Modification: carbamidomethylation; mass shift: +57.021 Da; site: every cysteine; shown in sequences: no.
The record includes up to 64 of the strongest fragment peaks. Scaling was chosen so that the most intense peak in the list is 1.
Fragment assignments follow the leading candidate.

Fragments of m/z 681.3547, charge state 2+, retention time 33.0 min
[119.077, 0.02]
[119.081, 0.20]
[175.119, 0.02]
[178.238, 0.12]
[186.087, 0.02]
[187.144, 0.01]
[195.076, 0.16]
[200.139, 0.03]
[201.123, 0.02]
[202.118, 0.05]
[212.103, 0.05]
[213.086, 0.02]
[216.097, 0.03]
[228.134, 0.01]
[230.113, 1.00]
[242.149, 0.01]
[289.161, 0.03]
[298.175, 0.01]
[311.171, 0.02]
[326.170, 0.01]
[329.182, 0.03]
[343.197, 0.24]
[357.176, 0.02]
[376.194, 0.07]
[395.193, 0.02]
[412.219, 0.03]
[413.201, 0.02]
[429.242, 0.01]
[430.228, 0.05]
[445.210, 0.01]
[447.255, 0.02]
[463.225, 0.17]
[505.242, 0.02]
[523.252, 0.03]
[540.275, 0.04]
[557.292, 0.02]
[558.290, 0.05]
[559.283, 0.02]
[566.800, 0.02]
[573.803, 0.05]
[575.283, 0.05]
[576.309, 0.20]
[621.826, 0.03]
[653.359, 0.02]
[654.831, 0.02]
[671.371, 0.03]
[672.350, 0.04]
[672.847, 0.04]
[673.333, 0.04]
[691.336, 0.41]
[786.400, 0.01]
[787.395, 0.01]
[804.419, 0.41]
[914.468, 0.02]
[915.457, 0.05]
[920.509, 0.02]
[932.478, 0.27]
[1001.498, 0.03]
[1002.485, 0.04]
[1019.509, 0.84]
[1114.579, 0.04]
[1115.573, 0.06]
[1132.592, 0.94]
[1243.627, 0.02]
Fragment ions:
  175.119 y1 +R
  289.161 y2 +N
  376.194 y3 +S
  463.225 y4 +S
  576.309 y5 +L
  691.336 y6 +D
  804.419 y7 +L
  932.478 y8 +Q
  1019.509 y9 +S
  1132.592 y10 +L
  566.800 y10++
  230.113 b2 +TQ
  343.197 b3 +L
  430.228 b4 +S
  558.290 b5 +Q
  671.371 b6 +L
  786.400 b7 +D
  445.210 y4-H2O
  559.283 y5-NH3
  787.395 y7-NH3
  914.468 y8-H2O
  915.457 y8-NH3
  1001.498 y9-H2O
  1002.485 y9-NH3
  1114.579 y10-H2O
  1115.573 y10-NH3
  1243.627 y11-NH3
  621.826 y11-H2O++
  212.103 b2-H2O
  213.086 b2-NH3
  326.170 b3-NH3
  412.219 b4-H2O
  413.201 b4-NH3
  540.275 b5-H2O
  653.359 b6-H2O
  202.118 a2
  672.350 precursor-H2O++
  201.123 internal-LS
  216.097 internal-SQ
  242.149 internal-QL
  311.171 internal-QLS-H2O
  329.182 internal-QLS
  357.176 internal-QLD
  672.847 precursor-H2O++ M+1
First choice: TQLSQLDLSSNR
Posterior probability: 99%
Close rivals: -
Mods: none
Formula: C55H96N18O22
Calculated mass: 1360.6947 Da
Error: +0.1 ppm
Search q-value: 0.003
Observed mass: 1360.695 Da

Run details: This one is from Arabidopsis thaliana. The study investigates how N-glycosylation of the plant receptor kinase MIK2 promotes recognition of SCOOP peptides and co-receptor BAK1 binding. MIK2-HA was immunopurified from transgenic Arabidopsis seedlings and its N-glycosylation sites were mapped by LC-MS/MS; a single run is provided. Conditions of this sample: material: seedlings, MIK2-HA gel band; genotype: 35S::MIK2-HA overexpression; time: 2 weeks; medium: 1/2 MS plates; extract: anti-HA immunoprecipitation, in-gel trypsin digest. Peptides were produced with trypsin as the protease. Acquisition details: instrument Orbitrap Fusion Lumos, fragmentation HCD.